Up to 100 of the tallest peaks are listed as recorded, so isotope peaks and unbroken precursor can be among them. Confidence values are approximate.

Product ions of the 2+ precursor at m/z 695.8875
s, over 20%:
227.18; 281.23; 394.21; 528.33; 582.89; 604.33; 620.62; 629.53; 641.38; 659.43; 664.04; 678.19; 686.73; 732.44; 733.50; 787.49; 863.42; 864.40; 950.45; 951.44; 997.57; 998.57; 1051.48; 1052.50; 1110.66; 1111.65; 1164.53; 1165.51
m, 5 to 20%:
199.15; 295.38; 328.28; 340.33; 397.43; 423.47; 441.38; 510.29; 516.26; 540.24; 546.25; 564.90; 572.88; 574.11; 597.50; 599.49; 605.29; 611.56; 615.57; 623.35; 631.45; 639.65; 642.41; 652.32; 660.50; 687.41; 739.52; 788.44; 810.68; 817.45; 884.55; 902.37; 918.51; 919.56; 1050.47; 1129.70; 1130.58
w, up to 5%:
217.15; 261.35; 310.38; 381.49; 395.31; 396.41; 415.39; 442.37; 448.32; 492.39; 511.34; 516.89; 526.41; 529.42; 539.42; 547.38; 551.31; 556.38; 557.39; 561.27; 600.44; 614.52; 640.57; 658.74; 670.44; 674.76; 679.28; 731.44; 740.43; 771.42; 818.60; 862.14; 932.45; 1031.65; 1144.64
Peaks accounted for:
- 281.23: y2
- 394.21: y3
- 604.33: y5
- 732.44: y6
- 863.42: y7
- 950.45: y8
- 1051.48: y9
- 1164.53: y10
- 582.89: y10^2+
- 227.18: b2
- 340.33: b3
- 441.38: b4
- 528.33: b5
- 659.43: b6
- 787.49: b7
- 884.55: b8
- 997.57: b9
- 1110.66: b10
- 629.53: b11^2+
- 932.45: y8-H2O
- 510.29: b5-H2O
- 641.38: b6-H2O
- 199.15: a2
- 686.73: prec-H2O^2+
- 395.31: y3 isotope
- 442.37: b4 isotope
- 529.42: b5 isotope
- 605.29: y5 isotope
- 642.41: b6-H2O isotope
- 660.50: b6 isotope
- 733.50: y6 isotope
- 788.44: b7 isotope
- 864.40: y7 isotope
- 951.44: y8 isotope
- 998.57: b9 isotope
- 1052.50: y9 isotope
- 1111.65: b10 isotope
- 1165.51: y10 isotope
Possible sequences: {"LLITSMKPIIM[Oxidation]D": "99%"}
PTMs: oxidation on M11 | Error: -0.5 ppm | Explained intensity: 73% | Bond coverage: 10 of 11 | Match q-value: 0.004 | Peptide ends: one end was not made by the enzyme | Order taken from the database: none

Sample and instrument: The study covers Bathymodiolus thermophilus and Bathymodiolus azoricus. Recorded for this sample: material: gill tissue. For digestion, trypsin was used. Low-resolution MS/MS; allow 0.5 m/z on fragment masses.